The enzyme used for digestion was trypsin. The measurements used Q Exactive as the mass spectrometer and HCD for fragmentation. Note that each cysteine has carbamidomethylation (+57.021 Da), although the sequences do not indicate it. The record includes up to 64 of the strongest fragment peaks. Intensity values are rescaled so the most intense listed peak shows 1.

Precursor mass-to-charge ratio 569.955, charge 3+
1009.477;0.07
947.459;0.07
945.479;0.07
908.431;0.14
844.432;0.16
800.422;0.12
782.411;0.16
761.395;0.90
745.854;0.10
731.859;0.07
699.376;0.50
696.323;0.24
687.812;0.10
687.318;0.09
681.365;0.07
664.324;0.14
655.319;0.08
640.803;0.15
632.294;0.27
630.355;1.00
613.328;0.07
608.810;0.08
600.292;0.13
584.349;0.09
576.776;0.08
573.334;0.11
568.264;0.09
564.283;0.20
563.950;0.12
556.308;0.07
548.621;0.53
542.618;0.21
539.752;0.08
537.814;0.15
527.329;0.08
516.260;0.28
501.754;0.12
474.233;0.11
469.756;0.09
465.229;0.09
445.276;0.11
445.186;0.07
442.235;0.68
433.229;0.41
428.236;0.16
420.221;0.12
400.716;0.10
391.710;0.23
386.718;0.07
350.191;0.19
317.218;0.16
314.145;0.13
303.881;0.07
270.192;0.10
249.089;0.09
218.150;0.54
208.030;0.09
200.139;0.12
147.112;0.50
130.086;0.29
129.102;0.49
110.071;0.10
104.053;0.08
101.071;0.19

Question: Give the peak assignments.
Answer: immonium Q at 101.071, immonium M at 104.053, y1-H2O at 129.102, y1-NH3 at 130.086, y1 at 147.112, y2-H2O at 200.139, y2 at 218.150, int TM(ox) at 249.089, b2 at 270.192, int GQQ at 314.145, y3 at 317.218, b6++ at 350.191, b7-H2O++ at 391.710, b7++ at 400.716, int MGQQ at 445.186, y4 at 445.276, b8-H2O++ at 465.229, b8++ at 474.233, b4 at 527.329, b9++ at 539.752, p-CH4SO+++ at 548.621, y5-NH3 at 556.308, p-H2O+++ at 563.950, p-NH3+++ at 564.283, b10++ at 568.264, y5 at 573.334, b5 at 584.349, y6-NH3 at 613.328, y6 at 630.355, b11++ at 632.294, b6-H2O at 681.365, b12-H2O++ at 687.318, b12-NH3++ at 687.812, b12++ at 696.323, b6 at 699.376, b13++ at 745.854, y7 at 761.395, b7-H2O at 782.411, b7 at 800.422, y8-CH4SO at 844.432, y8 at 908.431, y9-CH4SO at 945.479, b8 at 947.459, y9 at 1009.477

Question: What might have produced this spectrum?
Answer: RLKEGDTM(ox)MGQQVAK
ID confidence: 99%
Other possibilities: none in contention

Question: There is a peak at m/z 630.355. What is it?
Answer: The ion y6 gives the peak at m/z 630.355; it corresponds to the last 6 residues (GQQVAK), charge 1+.

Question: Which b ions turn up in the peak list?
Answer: b2, b4, b5, b6, b7, b8, b9, b10, b11, b12 and b13.